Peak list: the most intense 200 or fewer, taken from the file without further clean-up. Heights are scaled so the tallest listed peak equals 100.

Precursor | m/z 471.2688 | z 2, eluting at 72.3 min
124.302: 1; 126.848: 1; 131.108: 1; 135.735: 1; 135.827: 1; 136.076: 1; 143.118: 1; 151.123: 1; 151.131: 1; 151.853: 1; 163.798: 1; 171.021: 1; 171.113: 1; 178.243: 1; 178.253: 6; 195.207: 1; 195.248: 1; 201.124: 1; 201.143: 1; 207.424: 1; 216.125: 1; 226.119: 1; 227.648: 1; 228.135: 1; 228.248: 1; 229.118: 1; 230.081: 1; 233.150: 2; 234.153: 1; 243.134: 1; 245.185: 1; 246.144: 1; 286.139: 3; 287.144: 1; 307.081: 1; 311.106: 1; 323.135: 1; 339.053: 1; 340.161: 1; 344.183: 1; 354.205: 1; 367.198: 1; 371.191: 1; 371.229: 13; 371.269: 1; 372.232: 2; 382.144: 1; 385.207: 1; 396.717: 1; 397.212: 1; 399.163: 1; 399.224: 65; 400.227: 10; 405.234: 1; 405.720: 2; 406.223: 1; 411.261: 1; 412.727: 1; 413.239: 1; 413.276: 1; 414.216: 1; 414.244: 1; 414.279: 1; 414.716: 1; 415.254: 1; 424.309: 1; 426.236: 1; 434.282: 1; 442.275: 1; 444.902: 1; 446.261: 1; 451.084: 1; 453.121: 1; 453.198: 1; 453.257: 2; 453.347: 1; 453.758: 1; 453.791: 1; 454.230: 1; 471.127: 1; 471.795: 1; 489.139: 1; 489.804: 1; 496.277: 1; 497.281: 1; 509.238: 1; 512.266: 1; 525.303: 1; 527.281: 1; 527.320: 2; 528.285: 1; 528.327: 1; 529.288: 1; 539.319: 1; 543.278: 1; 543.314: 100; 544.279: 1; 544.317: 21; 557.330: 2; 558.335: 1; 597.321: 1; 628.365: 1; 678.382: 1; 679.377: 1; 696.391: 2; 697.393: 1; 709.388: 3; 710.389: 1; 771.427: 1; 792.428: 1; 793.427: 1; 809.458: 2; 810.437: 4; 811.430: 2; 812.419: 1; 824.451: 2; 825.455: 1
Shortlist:
#1 GLDIPTVQV, probability 0.90
#2 ELGVPLSQV, probability 0.05
Different peptides fit this precursor.
Modifications: none
Monoisotopic mass: 940.5229 Da
Intensity explained: 79%
Backbone bonds with an ion: 7 of 8
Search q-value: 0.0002
Protein's organism: Homo sapiens
Precursor neutral mass: 940.523 Da
Explained peaks for the first candidate:
a2	143.118
b2	171.113
internal-TV	201.124
y2-H2O	228.135
y2-NH3	229.118
y2	246.144
b3	286.139
b3 isotope	287.144
a4	371.229
a4 isotope	372.232
b4	399.224
b4 isotope	400.227
internal-IPTV	411.261
internal-PTVQ	426.236
y4	446.261
b5	496.277
b5 isotope	497.281
y5-H2O	525.303
y5	543.314
y5 isotope	544.317
b6	597.321
b7-H2O	678.382
b7	696.391
b7 isotope	697.393
y7	771.427
b8	824.451
b8 isotope	825.455

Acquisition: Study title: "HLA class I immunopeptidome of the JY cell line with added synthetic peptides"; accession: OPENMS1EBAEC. Sample from Homo sapiens. HLA class I immunopeptidome of the JY cell line was measured with synthetic tumor-associated peptides (TUMAPs) spiked in at different amounts. The design is a dilution series of the added peptides with triplicate runs per level. Experimental condition: strain: JY cell line. The peptides went into the measurement without being digested by a protease. Fragmentation by CID.